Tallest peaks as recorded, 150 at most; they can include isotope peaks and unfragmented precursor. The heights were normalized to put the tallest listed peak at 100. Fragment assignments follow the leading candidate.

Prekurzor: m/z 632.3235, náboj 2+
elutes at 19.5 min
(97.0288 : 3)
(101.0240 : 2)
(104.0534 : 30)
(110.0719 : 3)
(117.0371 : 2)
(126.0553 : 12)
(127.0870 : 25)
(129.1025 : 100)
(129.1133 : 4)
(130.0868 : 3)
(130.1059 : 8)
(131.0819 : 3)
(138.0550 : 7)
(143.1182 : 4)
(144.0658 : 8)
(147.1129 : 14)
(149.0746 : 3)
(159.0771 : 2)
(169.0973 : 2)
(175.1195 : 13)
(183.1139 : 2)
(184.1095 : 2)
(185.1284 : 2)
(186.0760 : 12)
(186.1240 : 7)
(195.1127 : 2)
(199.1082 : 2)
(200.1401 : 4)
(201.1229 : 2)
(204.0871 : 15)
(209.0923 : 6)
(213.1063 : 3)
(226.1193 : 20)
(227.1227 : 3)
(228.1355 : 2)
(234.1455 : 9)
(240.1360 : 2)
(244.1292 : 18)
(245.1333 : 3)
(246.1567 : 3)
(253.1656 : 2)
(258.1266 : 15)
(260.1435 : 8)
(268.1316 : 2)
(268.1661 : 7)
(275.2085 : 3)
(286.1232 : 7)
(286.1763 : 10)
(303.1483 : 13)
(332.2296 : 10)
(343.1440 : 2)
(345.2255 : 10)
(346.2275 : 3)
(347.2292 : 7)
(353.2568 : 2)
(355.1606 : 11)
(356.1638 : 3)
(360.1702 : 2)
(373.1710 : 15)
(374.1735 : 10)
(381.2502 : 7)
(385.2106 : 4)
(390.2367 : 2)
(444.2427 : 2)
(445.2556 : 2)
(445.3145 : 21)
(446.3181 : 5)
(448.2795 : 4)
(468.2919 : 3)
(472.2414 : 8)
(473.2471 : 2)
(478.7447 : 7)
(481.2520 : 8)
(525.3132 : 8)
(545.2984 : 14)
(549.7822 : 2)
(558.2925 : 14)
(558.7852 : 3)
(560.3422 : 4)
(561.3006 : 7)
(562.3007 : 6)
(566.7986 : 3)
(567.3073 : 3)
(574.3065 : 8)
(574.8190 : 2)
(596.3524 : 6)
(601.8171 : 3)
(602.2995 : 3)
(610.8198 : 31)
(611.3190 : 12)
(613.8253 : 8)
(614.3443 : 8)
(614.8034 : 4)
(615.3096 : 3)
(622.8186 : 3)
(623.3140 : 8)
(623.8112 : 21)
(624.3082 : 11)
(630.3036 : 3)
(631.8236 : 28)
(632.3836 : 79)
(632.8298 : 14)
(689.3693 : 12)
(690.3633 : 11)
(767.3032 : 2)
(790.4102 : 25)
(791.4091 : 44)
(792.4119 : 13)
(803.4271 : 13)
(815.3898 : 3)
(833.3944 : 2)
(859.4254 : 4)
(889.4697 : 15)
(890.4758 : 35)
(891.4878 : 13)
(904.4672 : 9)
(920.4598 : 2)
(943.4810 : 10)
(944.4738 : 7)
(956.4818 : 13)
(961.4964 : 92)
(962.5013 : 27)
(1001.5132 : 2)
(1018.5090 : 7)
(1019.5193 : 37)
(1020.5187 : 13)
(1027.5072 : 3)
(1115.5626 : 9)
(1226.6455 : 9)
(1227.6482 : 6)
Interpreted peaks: 147.1129 y1 +K, 275.2085 y2 +K, 332.2296 y3 +G, 445.3145 y4 +L, 560.3422 y5 +D, 803.4271 y7 +NE, 904.4672 y8 +T, 961.4964 y9 +G, 481.2520 y9++, 566.7986 y10++ +K[Carbamyl], 303.1483 b2 +MK[Carbamyl], 360.1702 b3 +G, 129.1025 y1-H2O, 130.0868 y1-NH3, 943.4810 y9-H2O, 472.2414 y9-H2O++, 1115.5626 y10-NH3, 558.2925 y10-NH3++, 286.1232 b2-NH3, 343.1440 b3-NH3, 623.3140 parent-H2O++, 623.8112 parent-NH3++, 104.0534 imm M, 130.1059 y1-H2O isotope, 446.3181 y4 isotope, 624.3082 parent-NH3++ isotope, 962.5013 y9 isotope
First choice: MK[Carbamyl]GTNEDLGKK
Probability: 0.85
Modified residues: carbamylation on K2
Calculated mass: 1262.6289 Da
Precursor mass error: +2.8 ppm
Intensity explained: 34%
Bonds covered: 9 of 10
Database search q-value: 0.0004
Observed mass: 1262.632 Da
Order taken from the database: N5-E6

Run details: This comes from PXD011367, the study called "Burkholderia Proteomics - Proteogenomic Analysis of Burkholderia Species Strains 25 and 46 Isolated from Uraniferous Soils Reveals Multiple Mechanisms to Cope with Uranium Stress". Material from Burkholderia sp. H5.7(2011) was analysed. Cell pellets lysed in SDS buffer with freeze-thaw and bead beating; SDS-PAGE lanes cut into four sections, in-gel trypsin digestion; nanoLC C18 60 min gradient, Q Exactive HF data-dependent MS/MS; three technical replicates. Digestion of the proteins employed trypsin.